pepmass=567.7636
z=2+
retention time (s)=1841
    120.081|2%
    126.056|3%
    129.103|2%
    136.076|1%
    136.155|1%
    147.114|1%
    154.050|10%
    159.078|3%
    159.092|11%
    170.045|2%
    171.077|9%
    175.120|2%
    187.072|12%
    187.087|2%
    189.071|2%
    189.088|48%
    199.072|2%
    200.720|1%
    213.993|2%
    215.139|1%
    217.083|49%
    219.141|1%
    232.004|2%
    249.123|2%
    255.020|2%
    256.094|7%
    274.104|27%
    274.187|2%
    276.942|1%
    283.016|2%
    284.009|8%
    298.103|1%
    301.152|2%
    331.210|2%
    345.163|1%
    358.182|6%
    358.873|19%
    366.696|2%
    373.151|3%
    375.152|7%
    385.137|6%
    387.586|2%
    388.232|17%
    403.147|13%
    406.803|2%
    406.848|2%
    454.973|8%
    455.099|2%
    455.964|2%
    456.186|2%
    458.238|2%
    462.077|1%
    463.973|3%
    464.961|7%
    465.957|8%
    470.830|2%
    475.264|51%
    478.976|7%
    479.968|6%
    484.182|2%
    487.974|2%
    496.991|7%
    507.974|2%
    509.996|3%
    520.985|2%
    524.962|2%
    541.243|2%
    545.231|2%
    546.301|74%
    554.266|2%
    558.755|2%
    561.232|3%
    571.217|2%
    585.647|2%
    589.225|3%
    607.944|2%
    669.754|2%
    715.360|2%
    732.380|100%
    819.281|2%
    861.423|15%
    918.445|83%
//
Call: SEGEWASGGVR [confident, 99%]
Modified residues: none
Chemical formula: C47H71N15O18
Theoretical neutral mass: 1133.5102 Da
Error: +2.2 ppm
Intensity explained: 77%
Source protein: Peroxiredoxin-5, mitochondrial (PRDX5, P30044)
Protein positions: 34-44
Measured neutral mass: 1133.513 Da
Residues the ladder does not order: S1-E2
Peak identities: 159.078 [int(AS)], 159.092 [Imm-W], 175.120 [y1], 187.072 [int(EG)], 189.088 [a2], 199.072 [b2-H2O], 217.083 [b2], 256.094 [b3-H2O], 274.104 [b3], 274.187 [y2], 301.152 [int(SGGV)], 331.210 [y3], 358.182 [y7-NH3(2+)], 366.696 [y7(2+)], 373.151 [int(GEW)], 375.152 [a4], 385.137 [b4-H2O], 388.232 [y4], 403.147 [b4], 458.238 [y5-NH3], 475.264 [y5], 546.301 [y6], 558.755 [parent-H2O(2+)], 561.232 [a5], 571.217 [b5-H2O], 589.225 [b5], 715.360 [y7-NH3], 732.380 [y7], 861.423 [y8], 918.445 [y9]

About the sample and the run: Sample origin: Homo sapiens. The experiment used HCD for fragmentation.